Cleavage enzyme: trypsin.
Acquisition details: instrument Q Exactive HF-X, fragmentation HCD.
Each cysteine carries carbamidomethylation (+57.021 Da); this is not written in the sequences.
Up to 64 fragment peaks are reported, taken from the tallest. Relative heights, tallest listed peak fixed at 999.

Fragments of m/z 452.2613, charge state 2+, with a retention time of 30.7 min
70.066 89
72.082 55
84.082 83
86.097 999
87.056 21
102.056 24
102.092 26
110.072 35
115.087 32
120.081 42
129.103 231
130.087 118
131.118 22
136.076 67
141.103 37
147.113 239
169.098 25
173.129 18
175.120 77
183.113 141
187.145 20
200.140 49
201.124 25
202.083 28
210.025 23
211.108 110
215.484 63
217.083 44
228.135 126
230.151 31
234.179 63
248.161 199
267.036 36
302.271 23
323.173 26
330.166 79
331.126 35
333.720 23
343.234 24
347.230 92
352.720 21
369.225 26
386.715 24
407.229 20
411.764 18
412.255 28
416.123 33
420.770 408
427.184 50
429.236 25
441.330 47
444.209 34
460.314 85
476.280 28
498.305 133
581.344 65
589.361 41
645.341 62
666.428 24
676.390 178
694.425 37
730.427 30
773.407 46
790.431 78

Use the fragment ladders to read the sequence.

The neutral mass calculated from the precursor m/z 452.2613 and charge 2+ is 902.508 Da.

The y series is read from the C-terminus and starts from water plus a proton (19.018):
y1 147.113: +128.095 = K
y2 248.161: +101.048 = T
y3 347.230: +99.069 = V
y4 460.314: +113.084 = L/I
y5 589.361: +129.047 = E
y6 676.390: +87.029 = S
y7 790.431: +114.041 = N
Remainder from the last y ion to MH+: 113.08 = L/I

Take a proton (1.007) as the start and read the b series from the N-terminus:
b2 228.135: +227.128 = a gap, perhaps A + R, or L/I + N, or Q + V
b4 444.209: +216.074 = a gap, perhaps D + T, or E + S

The peptide that matches is LNSELVTK, with a calculated mass of 902.507 Da. The ladders do not distinguish L from I.

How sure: 0.99
Marked peaks: 147.113 = y1 +K, 248.161 = y2 +T, 347.230 = y3 +V, 460.314 = y4 +L, 589.361 = y5 +E, 676.390 = y6 +S, 790.431 = y7 +N, 228.135 = b2 +LN, 444.209 = b4 +SE, 129.103 = y1-H2O, 130.087 = y1-NH3, 230.151 = y2-H2O, 773.407 = y7-NH3, 386.715 = y7-H2O++, 211.108 = b2-NH3, 427.184 = b4-NH3, 200.140 = a2, 173.129 = internal-VT-CO, 183.113 = internal-VT-H2O, 201.124 = internal-VT, 202.083 = internal-NS, 217.083 = internal-SE, 330.166 = internal-SEL, 331.126 = internal-NSE, 429.236 = internal-SELV, 72.082 = imm. V, 84.082 = imm. K-NH3, 86.097 = imm. L/I, 87.056 = imm. N, 102.056 = imm. E